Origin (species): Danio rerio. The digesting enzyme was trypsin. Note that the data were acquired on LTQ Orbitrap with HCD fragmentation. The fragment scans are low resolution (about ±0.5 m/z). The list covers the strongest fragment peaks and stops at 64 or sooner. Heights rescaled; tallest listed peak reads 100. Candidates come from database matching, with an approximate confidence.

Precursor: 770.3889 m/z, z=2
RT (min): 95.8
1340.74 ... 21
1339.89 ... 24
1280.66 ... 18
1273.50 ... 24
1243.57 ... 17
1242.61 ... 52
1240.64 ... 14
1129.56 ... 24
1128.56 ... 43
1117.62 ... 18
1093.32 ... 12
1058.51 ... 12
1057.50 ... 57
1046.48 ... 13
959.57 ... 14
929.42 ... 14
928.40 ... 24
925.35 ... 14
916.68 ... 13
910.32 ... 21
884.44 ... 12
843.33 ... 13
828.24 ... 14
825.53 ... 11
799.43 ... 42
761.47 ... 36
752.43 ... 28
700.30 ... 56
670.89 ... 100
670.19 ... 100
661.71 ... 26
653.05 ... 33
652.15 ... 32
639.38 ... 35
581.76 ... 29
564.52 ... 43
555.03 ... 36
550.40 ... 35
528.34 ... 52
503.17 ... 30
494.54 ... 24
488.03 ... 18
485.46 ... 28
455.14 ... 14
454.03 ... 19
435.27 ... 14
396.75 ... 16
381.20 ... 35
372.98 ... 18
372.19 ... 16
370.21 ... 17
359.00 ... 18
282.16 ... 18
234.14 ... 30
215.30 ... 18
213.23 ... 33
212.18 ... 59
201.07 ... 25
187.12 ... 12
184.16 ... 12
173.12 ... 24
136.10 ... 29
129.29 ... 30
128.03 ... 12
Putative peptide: LSPNAEEVATFFSK 0.99
Chemical formula: C70H106N16O23
Theoretical neutral mass: 1538.7617 Da
Precursor error: +1.0 ppm
Backbone bonds with an ion: 10 of 13
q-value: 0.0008
From protein: DNA topoisomerase I (top1a, Q1ED17)
Residues the ladder does not order: L1-S2, A9-T10, S13-K14
Peaks accounted for:
  173.12 a2
  201.07 b2
  234.14 y2
  381.20 y3
  528.34 y4
  670.19 y12++
  700.30 y6
  761.47 p-H2O++
  799.43 y7
  928.40 y8
  929.42 y8 M+1
  1057.50 y9
  1058.51 y9 M+1
  1128.56 y10
  1129.56 y10 M+1
  1242.61 y11
  1243.57 y11 M+1